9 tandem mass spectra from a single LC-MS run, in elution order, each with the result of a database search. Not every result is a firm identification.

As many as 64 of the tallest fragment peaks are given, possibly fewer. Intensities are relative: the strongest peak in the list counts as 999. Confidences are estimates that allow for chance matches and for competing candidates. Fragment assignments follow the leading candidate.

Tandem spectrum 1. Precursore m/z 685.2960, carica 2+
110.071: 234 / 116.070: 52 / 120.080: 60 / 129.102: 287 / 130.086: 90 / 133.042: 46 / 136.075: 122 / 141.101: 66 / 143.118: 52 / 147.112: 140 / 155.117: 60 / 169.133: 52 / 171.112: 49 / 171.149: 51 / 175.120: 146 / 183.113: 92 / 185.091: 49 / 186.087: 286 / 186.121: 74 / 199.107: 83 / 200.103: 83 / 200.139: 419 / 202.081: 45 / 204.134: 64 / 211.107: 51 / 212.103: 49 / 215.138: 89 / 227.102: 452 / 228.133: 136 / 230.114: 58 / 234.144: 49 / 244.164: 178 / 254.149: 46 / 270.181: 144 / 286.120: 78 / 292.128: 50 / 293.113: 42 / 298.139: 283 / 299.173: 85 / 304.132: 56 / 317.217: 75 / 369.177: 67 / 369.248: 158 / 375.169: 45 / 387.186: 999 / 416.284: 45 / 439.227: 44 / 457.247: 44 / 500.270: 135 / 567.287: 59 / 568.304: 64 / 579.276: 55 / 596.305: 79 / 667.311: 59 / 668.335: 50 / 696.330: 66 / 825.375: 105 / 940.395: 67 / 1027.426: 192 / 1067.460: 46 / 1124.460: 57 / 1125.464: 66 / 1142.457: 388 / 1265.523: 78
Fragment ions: 175.120 y1, 439.227 y3, 567.287 y4, 696.330 y5, 825.375 y6, 940.395 y7, 1027.426 y8, 1142.457 y9, 228.133 b2, 1124.460 y9-H2O, 211.107 b2-NH3, 200.139 a2, 136.075 Imm-Y, 1125.464 y9-H2O M+1
Best match: NLDSDEEQTYR
Match probability: 0.99
Next best: none
Cleavages seen: 8 of 10 | Order taken from the database: N1-L2, T9-Y10

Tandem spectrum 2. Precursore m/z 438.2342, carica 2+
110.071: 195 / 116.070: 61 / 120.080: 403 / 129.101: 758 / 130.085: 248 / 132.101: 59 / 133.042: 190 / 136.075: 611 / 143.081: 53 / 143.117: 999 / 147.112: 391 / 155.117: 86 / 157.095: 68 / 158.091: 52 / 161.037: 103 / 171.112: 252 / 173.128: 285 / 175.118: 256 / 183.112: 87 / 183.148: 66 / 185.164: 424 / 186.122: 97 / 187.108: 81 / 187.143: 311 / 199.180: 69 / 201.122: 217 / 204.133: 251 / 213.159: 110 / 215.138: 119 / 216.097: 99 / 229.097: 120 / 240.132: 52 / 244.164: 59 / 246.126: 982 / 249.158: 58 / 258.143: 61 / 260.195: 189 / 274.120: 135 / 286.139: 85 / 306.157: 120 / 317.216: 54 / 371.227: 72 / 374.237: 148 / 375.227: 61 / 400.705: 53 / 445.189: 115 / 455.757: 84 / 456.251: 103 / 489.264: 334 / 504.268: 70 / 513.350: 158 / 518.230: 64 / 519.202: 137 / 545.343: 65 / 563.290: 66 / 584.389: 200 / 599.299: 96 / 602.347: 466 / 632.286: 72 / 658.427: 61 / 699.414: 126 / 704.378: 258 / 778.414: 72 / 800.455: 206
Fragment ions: 147.112 y1, 204.133 y2, 317.216 y3, 374.237 y4, 489.264 y5, 602.347 y6, 274.120 b2, 129.101 y1-H2O, 130.085 y1-NH3, 186.122 y2-H2O, 187.108 y2-NH3, 133.042 a1, 246.126 a2, 286.139 int LN[Deamidated]G
Best match: C[Carbamidomethyl]ILN[Deamidated]GLGK
Match probability: 0.99
Next best: none
Cleavages seen: 6 of 7 | Order taken from the database: C1-I2

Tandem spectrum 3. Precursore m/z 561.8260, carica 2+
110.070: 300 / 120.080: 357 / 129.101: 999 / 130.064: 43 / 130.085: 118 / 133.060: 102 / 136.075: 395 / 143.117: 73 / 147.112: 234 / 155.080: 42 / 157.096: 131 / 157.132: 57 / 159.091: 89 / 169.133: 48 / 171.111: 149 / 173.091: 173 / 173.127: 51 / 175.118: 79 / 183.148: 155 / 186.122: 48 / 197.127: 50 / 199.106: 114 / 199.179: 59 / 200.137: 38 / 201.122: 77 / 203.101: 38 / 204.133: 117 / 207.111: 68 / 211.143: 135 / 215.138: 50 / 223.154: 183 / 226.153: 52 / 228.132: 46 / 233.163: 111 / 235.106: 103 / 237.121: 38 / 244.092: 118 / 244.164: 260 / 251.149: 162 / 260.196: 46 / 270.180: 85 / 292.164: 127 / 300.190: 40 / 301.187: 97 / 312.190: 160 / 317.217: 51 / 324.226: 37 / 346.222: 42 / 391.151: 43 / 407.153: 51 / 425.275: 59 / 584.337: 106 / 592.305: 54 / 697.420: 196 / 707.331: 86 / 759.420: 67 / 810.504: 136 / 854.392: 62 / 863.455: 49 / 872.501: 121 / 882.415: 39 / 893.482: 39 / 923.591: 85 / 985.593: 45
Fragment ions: 147.112 y1, 260.196 y2, 759.420 y7, 872.501 y8, 985.593 y9, 251.149 b2, 863.455 b8, 129.101 y1-H2O, 130.085 y1-NH3, 346.222 b3-H2O, 223.154 a2, 110.070 Imm-H
Best match: HLIGIEEALK
Match probability: 0.80
Next best: none

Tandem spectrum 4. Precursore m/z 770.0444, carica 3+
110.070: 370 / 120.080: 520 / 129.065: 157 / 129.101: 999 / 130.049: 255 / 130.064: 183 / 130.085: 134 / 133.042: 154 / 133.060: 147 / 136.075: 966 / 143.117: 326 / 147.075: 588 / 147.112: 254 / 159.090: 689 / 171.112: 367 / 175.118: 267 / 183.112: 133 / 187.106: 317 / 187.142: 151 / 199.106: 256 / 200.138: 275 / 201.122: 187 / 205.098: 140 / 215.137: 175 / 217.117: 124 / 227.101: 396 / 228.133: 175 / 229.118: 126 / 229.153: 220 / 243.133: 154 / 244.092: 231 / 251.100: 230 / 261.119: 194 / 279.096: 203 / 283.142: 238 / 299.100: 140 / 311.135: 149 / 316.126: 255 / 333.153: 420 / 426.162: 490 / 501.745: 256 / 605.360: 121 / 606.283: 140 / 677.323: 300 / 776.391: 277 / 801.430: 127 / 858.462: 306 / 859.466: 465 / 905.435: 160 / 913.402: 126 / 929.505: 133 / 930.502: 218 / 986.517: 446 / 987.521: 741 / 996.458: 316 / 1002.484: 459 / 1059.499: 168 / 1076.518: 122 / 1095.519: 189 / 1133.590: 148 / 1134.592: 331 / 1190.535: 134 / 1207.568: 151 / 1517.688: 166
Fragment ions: 147.112 y1, 606.283 y5, 677.323 y6, 776.391 y7, 905.435 y8, 1002.484 y9, 501.745 y9(2+), 1517.688 y14, 171.112 b2, 129.101 y1-H2O, 130.085 y1-NH3, 229.153 y2-NH3, 143.117 a2, 133.042 Imm-C(cam), 136.075 Imm-Y
Best match: VATYDLKPEMSAPEVAAEC[Carbamidomethyl]VK
Match probability: 0.90
Next best: none
Cleavages seen: 8 of 20 | Order taken from the database: V1-A2, T3-K7, P8-A12, A17-V20

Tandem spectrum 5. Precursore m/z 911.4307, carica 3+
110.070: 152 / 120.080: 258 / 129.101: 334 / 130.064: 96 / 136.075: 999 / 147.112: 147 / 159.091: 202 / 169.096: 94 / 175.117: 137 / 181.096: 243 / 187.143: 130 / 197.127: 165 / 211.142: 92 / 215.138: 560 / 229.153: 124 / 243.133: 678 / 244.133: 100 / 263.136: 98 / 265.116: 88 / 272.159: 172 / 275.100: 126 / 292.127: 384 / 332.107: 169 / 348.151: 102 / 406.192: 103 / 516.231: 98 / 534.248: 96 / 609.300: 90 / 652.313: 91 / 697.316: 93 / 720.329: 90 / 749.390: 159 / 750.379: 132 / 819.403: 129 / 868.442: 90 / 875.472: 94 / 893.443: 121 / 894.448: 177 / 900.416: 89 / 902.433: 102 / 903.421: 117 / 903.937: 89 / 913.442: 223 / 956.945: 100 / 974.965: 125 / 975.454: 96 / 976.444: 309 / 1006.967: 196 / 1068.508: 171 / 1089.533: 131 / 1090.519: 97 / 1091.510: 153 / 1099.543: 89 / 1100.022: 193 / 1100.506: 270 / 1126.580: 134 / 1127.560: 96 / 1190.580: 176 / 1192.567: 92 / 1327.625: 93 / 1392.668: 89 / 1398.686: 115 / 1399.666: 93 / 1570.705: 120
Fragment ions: 976.444 y9, 1089.533 y10, 1190.580 y11, 1327.625 y12, 1398.686 y13, 1570.705 y15, 1006.967 y19(2+), 1100.022 y20(2+), 243.133 b2, 406.192 b3, 534.248 b4, 720.329 b5, 272.159 y3-CH4SO, 1126.580 y11-CH4SO, 974.965 y19-CH4SO(2+), 1091.510 y20-NH3(2+), 215.138 a2, 292.127 int YQ, 110.070 Imm-H, 136.075 Imm-Y, 159.091 Imm-W
Best match: LEYQWTNNIGDAHTIGTRPDNGM[Oxidation]L
Match probability: 0.75
Next best: LEYQWTNNIGDAHTIGTRP[Oxidation]DNGML 0.10
The peaks do not settle the modification site.

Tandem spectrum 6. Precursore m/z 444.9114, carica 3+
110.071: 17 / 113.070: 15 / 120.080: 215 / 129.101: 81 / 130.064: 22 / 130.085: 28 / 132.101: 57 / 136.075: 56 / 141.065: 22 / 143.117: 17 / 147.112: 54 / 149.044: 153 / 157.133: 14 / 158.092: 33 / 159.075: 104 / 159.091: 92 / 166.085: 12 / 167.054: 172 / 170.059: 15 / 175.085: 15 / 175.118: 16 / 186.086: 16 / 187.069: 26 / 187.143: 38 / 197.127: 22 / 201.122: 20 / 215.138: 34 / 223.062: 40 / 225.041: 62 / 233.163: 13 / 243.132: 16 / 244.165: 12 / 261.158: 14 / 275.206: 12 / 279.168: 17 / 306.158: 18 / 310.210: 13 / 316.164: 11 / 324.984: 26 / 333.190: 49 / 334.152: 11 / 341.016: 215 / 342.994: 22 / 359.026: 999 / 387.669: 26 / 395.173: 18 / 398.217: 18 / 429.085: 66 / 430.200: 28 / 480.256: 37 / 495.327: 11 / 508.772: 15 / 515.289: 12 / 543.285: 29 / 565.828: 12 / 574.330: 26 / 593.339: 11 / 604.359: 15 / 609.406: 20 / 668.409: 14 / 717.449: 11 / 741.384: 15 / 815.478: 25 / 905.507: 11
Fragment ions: 147.112 y1, 275.206 y2, 604.359 y5, 717.449 y6, 905.507 y8, 186.086 b2, 129.101 y1-H2O, 130.085 y1-NH3, 508.772 y9-H2O(2+), 158.092 a2
Best match: NALEGMLDTLKK
Match probability: 0.90
Next best: none
Cleavages seen: 6 of 11 | Order taken from the database: N1-A2, L3-E4, G5-M6, D8-L10

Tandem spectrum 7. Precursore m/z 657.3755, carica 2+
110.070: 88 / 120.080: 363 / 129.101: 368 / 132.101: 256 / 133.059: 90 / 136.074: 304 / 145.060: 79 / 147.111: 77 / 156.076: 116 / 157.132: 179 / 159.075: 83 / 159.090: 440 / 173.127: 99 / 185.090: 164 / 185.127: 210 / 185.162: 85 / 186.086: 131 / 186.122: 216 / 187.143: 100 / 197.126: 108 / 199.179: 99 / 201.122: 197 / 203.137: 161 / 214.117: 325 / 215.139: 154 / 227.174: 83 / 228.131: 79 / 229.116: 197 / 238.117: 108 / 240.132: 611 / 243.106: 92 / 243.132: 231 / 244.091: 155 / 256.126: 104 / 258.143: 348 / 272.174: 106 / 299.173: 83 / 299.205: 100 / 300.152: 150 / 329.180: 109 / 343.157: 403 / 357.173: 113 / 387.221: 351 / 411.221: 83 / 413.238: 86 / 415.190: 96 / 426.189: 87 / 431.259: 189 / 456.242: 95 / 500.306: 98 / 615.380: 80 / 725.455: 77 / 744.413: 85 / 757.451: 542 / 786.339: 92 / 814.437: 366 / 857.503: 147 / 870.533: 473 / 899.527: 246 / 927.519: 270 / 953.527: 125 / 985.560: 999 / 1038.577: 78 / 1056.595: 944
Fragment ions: 133.059 y1, 431.259 y4, 615.380 y6, 744.413 y7, 857.503 y8, 214.117 b2, 343.157 b3, 456.242 b4, 228.131 y2-H2O, 229.116 y2-NH3, 186.122 a2
Best match: VNEIIEAIGKLN via the M+1 peak
Match probability: 0.90
Next best: none
Cleavages seen: 7 of 11 | Order taken from the database: V1-N2, A7-I8, G9-L11

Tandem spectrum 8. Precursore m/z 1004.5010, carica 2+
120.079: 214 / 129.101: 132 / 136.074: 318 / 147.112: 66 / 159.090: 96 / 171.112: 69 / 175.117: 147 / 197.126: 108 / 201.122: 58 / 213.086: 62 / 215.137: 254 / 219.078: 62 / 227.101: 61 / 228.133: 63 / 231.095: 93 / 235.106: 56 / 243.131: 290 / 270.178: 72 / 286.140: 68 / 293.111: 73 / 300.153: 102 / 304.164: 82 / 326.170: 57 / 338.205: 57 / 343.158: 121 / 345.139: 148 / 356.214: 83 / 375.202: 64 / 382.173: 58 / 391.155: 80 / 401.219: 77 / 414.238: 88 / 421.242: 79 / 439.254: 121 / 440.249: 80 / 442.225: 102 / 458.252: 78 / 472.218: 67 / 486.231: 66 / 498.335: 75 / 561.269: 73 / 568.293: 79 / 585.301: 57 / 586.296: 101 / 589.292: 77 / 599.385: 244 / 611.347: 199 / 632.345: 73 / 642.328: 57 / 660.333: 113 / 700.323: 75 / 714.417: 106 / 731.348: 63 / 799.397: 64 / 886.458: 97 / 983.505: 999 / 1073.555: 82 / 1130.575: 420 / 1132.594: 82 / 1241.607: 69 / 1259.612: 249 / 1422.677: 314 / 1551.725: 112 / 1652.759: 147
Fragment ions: nothing assigned
Best match: no reliable match

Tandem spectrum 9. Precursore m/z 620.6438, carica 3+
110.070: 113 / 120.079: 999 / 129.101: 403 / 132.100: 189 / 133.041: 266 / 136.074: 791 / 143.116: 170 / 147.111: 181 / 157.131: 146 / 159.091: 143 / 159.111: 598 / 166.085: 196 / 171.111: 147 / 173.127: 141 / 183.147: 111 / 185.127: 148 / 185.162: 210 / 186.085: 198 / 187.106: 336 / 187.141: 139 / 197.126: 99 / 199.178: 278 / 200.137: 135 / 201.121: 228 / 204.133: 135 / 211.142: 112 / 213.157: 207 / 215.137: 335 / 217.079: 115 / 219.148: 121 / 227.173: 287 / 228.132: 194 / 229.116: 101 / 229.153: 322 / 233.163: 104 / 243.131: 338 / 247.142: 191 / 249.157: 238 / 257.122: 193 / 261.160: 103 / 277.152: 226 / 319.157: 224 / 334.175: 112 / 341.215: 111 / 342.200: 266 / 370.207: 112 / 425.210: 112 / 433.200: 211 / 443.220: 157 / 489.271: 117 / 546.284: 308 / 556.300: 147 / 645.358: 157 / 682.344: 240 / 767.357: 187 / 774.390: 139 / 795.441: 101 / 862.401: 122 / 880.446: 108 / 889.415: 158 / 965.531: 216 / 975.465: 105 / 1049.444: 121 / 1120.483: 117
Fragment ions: 147.111 y1, 204.133 y2, 319.157 y3, 433.200 y4, 546.284 y5, 774.390 y7, 889.415 y8, 1049.444 y9, 1120.483 y10, 187.106 b2, 443.220 b5, 556.300 b6, 129.101 y1-H2O, 425.210 b5-H2O, 159.111 a2, 257.122 int ANA, 342.200 int EVL, 370.207 int ANAI, 133.041 Imm-C(cam)
Best match: SVANAIIAAC[Carbamidomethyl]DEVLNN[Deamidated]GK
Match probability: 0.98
Next best: none
Cleavages seen: 12 of 17 | Order taken from the database: S1-V2, A3-A5, I7-A8, E12-V13

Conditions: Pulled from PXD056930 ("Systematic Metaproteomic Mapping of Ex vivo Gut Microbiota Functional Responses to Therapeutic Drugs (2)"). The sample: organism: human gut metagenome; material: feces (ex vivo cultured gut microbiota). Protease for the digest: trypsin. For these measurements the instrument was Orbitrap Exploris 480 and fragmentation was done by HCD.